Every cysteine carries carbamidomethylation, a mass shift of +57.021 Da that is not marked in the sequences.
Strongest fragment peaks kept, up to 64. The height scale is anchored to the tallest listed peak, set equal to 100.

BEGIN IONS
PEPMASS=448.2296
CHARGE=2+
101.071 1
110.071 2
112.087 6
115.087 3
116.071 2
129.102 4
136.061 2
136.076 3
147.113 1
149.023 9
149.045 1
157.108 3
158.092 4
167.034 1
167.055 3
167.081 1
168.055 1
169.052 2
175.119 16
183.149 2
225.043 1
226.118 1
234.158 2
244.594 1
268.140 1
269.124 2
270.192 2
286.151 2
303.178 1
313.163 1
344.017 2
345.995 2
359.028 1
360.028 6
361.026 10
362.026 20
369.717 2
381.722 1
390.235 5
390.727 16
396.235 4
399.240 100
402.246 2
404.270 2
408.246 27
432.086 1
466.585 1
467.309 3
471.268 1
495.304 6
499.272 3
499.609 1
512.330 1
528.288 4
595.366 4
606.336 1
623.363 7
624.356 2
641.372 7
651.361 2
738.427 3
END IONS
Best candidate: not identified
Neutral mass: 894.445 Da

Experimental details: Sample from Homo sapiens. Sample conditions: material: cultured cells (cell line). The experiment used Q Exactive HF as its mass spectrometer.